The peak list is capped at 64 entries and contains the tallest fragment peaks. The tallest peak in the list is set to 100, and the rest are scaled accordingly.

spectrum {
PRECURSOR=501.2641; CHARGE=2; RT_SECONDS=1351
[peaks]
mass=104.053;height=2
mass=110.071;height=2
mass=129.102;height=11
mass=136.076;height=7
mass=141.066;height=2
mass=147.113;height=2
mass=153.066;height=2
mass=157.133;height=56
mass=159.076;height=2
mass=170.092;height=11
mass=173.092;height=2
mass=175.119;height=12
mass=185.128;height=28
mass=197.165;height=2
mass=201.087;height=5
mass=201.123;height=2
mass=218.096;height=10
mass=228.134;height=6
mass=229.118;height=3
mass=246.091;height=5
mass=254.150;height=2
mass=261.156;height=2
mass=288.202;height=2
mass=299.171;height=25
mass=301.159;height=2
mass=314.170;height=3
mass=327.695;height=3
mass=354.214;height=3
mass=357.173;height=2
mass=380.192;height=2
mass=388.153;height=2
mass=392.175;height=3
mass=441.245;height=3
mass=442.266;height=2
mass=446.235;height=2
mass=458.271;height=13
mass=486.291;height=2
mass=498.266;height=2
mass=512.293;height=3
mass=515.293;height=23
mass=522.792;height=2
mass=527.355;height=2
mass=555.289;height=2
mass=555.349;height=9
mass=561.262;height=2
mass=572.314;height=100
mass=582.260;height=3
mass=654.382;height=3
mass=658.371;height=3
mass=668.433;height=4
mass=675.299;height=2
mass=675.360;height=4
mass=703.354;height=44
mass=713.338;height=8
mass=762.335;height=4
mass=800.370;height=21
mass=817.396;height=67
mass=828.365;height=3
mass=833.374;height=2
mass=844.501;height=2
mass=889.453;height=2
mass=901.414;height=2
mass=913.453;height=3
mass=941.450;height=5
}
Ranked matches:
1. ALNMGGPSVR (99%)
Modifications: none; Theoretical neutral mass: 1000.5124 Da; Error: +1.2 ppm; Share of listed intensity explained: 74%; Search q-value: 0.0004; Taxon: Homo sapiens; Measured neutral mass: 1000.514 Da; Order taken from the database: A1-L2, P7-V9
Fragment assignments: 104.053 (Imm-M) | 157.133 (a(2)) | 175.119 (y(1)) | 185.128 (b(2)) | 218.096 (internal-NM-CO) | 228.134 (internal-LN) | 246.091 (internal-NM) | 299.171 (b(3)) | 441.245 (y(4)-NH3) | 458.271 (y(4)) | 498.266 (y(5)-NH3) | 515.293 (y(5)) | 555.289 (y(6)-NH3) | 572.314 (y(6)) | 703.354 (y(7)) | 800.370 (y(8)-NH3) | 817.396 (y(8)) | 913.453 (y(9)-NH3)

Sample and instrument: Organism of origin: Homo sapiens. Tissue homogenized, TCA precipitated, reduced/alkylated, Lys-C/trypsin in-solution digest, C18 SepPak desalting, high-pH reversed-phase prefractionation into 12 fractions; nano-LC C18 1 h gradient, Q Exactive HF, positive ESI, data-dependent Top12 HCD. Sample details: material: right atrium biopsy; clinical group: mitral valve regurgitation; fraction: 12. Digestion protease: trypsin. MS/MS fragmentation: HCD.